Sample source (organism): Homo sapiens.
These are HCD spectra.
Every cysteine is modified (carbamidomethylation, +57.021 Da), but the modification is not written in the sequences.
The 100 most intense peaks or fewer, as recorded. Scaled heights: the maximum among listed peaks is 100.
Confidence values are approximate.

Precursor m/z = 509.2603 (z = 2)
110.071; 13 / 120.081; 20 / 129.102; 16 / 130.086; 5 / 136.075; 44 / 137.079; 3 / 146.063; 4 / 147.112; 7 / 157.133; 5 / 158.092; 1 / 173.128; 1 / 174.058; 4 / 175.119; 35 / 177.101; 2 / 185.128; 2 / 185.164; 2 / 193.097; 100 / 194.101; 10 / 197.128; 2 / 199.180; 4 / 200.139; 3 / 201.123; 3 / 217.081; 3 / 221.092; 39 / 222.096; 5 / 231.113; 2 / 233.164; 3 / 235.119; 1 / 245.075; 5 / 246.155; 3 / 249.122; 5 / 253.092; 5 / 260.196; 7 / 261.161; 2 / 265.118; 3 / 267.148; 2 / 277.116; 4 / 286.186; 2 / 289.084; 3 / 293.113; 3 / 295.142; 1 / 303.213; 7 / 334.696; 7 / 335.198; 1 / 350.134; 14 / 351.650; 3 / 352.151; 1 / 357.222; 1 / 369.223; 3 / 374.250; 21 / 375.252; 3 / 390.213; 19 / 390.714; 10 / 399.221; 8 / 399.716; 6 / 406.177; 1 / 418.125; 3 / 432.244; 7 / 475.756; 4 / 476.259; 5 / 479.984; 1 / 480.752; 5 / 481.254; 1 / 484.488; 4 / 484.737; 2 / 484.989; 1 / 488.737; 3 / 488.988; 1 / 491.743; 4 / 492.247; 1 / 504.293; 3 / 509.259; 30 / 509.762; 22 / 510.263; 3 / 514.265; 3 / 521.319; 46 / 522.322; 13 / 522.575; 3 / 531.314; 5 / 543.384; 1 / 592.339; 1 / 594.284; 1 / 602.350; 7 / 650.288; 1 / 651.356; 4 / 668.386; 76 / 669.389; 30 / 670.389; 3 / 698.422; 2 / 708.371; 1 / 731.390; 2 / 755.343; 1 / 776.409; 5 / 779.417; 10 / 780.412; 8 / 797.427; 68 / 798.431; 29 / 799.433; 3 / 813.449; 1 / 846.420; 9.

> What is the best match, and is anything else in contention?
GYEFFAKR (99%)

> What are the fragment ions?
{"175.119": "y1", "303.213": "y2", "374.250": "y3", "521.319": "y4", "261.161": "y4++", "668.386": "y5", "334.696": "y5++", "797.427": "y6", "399.221": "y6++", "480.752": "y7++", "221.092": "b2", "350.134": "b3", "158.092": "y1-NH3", "286.186": "y2-NH3", "357.222": "y3-NH3", "504.293": "y4-NH3", "651.356": "y5-NH3", "779.417": "y6-H2O", "390.213": "y6-H2O++", "193.097": "a2", "509.259": "prec++", "200.139": "internal AK", "249.122": "internal EF-CO", "265.118": "internal YE-CO", "267.148": "internal FF-CO", "277.116": "internal EF", "293.113": "internal YE", "295.142": "internal FF", "120.081": "F immonium", "136.075": "Y immonium", "137.079": "Y immonium isotope", "194.101": "a2 isotope", "222.096": "b2 isotope", "335.198": "y5++ isotope", "375.252": "y3 isotope", "390.714": "y6-H2O++ isotope", "481.254": "y7++ isotope", "509.762": "prec++ isotope", "510.263": "prec++ 2nd isotope", "522.322": "y4 isotope", "669.389": "y5 isotope", "670.389": "y5 2nd isotope", "798.431": "y6 isotope", "799.433": "y6 2nd isotope"}